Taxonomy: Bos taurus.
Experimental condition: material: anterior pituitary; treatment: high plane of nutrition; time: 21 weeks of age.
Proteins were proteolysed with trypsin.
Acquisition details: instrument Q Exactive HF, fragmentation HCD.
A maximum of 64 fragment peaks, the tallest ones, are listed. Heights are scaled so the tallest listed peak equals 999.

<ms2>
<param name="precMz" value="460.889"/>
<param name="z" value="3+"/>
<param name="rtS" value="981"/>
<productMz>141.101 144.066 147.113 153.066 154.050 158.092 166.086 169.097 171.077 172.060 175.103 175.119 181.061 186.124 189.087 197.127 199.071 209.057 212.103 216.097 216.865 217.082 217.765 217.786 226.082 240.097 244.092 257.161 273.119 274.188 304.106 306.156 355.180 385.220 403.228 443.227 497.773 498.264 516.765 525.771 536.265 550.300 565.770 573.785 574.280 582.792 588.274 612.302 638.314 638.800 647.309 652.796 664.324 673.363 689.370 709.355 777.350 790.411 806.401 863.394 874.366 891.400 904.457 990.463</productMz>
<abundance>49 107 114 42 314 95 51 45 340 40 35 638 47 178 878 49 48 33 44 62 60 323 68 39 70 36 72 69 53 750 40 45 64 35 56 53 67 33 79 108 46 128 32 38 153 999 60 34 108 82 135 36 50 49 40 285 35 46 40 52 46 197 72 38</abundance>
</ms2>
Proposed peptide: SENENTRFEVR
Reliability: 0.99
Matched intensity: 62%
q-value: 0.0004
Source protein: Secretogranin-1 (CHGB, P23389)
Location: 74-84
Order not fixed by the main ion series: E4-R7
Ion assignments:
mz,ion
582.792,y(9) 2+
189.087,a(2)
274.188,y(2)
175.119,y(1)
217.082,b(2)
574.280,y(9)-NH3 2+
647.309,y(10) 2+
550.300,y(4)
638.314,y(10)-H2O 2+
525.771,y(8) 2+
158.092,y(1)-NH3
638.800,y(10)-NH3 2+
516.765,y(8)-H2O 2+
904.457,y(7)-NH3
244.092,internal EN
226.082,internal EN-H2O
257.161,y(2)-NH3
216.097,internal NT
403.228,y(3)
199.071,b(2)-H2O
689.370,y(5)-NH3
573.785,y(9)-H2O 2+
385.220,y(3)-H2O